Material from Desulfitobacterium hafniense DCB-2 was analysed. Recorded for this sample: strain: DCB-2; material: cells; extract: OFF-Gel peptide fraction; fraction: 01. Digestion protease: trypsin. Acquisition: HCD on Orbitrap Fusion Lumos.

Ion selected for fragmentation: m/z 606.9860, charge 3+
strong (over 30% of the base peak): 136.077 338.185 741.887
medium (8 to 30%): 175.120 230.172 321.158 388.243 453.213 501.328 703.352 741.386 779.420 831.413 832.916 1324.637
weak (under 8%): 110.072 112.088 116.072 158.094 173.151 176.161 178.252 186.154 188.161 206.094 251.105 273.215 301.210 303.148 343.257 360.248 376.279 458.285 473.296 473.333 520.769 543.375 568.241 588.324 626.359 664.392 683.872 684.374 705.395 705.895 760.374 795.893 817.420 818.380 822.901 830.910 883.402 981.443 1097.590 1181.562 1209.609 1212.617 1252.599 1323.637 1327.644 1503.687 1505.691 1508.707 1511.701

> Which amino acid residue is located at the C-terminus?
R (arginine).

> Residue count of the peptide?
Residues: 11.

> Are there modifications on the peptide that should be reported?
Yes. Reportable: a TMT 6/10/11-plex tag on the N-terminus and a TMT 6/10/11-plex tag on K6.

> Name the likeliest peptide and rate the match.
(tmt)-ASLYDK(tmt)DDDYR
Confidence: secure, 99%
Other possibilities: none found

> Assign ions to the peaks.
| m/z | ion |
|---|---|
| 112.088 | imm R-NH3 |
| 136.077 | imm Y |
| 158.094 | y1-NH3 |
| 175.120 | y1 |
| 230.172 | intact tag |
| 273.215 | a1 |
| 301.210 | b1 |
| 321.158 | y2-NH3 |
| 338.185 | y2 |
| 360.248 | a2 |
| 388.243 | b2 |
| 453.213 | y3 |
| 473.296 | DK(tmt) internal |
| 473.333 | a3 |
| 501.328 | b3 |
| 520.769 | y6^2 |
| 568.241 | y4 |
| 588.324 | DK(tmt)D internal |
| 626.359 | b7^2 |
| 664.392 | b4 |
| 683.872 | b8^2 |
| 684.374 | b8^2+i |
| 703.352 | DK(tmt)DD internal |
| 741.386 | b9^2 |
| 741.887 | b9^2+i |
| 779.420 | b5 |

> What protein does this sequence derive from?
PDZ domain-containing protein (Dhaf_3382, B8G2Q0), residues 107 to 117.

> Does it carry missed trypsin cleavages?
After K6; 1 in total.

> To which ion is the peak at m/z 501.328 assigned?
The peak at m/z 501.328 is the ion b3, which here means the first 3 residues (ASL), charge 1+.

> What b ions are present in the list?
b1, b2, b3, b4, b5, b7, b8 and b9.